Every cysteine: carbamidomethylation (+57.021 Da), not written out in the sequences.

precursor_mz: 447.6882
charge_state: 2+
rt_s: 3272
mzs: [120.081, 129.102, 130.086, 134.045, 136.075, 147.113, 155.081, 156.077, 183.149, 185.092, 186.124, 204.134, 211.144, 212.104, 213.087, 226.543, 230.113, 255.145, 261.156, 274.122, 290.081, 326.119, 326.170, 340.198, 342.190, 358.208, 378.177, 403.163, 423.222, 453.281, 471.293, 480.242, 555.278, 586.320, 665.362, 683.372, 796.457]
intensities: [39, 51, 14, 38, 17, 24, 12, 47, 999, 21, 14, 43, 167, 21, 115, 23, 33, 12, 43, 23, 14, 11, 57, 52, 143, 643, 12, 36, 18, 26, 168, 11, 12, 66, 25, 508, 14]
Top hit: unidentified

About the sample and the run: Sample: Fervidobacterium pennivorans DSM 9078. The sample: strain: DSM 9078; genome: CP003260. Proteins were proteolysed with trypsin. These spectra were measured on Orbitrap Exploris 480.